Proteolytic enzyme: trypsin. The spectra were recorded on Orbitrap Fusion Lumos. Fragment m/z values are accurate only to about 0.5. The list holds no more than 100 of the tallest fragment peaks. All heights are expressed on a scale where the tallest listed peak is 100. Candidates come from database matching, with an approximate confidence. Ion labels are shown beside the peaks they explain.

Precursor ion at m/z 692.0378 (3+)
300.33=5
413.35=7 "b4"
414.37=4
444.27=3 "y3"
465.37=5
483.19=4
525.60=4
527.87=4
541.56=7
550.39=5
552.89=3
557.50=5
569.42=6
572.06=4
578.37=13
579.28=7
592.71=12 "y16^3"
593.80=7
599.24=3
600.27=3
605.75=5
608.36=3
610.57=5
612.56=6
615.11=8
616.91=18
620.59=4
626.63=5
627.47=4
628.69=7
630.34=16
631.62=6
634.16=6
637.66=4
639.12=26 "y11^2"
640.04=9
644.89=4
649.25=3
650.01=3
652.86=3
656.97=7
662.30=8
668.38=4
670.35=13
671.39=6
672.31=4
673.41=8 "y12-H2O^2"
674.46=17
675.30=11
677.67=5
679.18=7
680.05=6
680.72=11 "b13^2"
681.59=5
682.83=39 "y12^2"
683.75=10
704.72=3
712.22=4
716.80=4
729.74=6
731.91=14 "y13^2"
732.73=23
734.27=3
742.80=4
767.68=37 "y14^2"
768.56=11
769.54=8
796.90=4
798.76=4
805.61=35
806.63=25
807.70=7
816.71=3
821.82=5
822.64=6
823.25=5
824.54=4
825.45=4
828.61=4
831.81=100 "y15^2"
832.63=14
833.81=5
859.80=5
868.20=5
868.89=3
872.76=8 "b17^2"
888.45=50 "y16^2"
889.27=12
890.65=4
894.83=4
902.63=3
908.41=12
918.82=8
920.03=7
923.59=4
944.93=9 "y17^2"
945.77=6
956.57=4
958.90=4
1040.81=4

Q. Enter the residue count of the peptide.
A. A total of 19 residues.

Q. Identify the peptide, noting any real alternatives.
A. DALLQAVSGFELDAAELRR (confident, 98%)

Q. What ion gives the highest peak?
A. It is y15^2 at m/z 831.81: the last 15 residues (QAVSGFELDAAELRR), charge 2+.